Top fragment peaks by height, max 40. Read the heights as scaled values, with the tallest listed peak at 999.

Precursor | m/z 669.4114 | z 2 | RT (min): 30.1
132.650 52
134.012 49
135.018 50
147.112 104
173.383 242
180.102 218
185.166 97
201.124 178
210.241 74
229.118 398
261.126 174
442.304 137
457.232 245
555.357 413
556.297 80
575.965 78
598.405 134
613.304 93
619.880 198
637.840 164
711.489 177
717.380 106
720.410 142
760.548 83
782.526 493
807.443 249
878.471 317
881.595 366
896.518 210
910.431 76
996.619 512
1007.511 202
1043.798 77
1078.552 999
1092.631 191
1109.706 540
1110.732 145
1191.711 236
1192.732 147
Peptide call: VELDVALRPVVK (0.99)
Modifications: none | Molecular formula: C61H108N16O17 | Calculated mass: 1336.8078 Da | Error: +0.3 ppm | Share of listed intensity explained: 55% | Cleavages seen: 10 of 11 | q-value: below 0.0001 | Source protein: Trigger factor (tig, A0A0D8FY46) | Neutral mass: 1336.808 Da
Explained peaks: y10 = 1109.706; y9 = 996.619; y7 = 782.526; y10++ = 555.357; b2 = 229.118; y8 = 881.595; b4 = 457.232; b11 = 1191.711; b8 = 896.518; y11++ = 619.880; b10 = 1092.631; a2 = 201.124; y6 = 711.489; y4 = 442.304; y5 = 598.405; y1 = 147.112; b5 = 556.297

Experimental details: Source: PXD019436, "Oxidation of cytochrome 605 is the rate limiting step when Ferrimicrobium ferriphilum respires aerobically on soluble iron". This one is from Ferrimicrobium acidiphilum DSM 19497. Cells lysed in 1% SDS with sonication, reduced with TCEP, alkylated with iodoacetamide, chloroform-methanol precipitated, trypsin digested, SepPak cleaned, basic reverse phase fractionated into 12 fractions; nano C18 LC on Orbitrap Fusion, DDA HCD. Sample conditions: strain: DSM 19497; material: cells. Protease for the digest: trypsin. The instrument was Orbitrap Fusion, and the fragmentation method was HCD.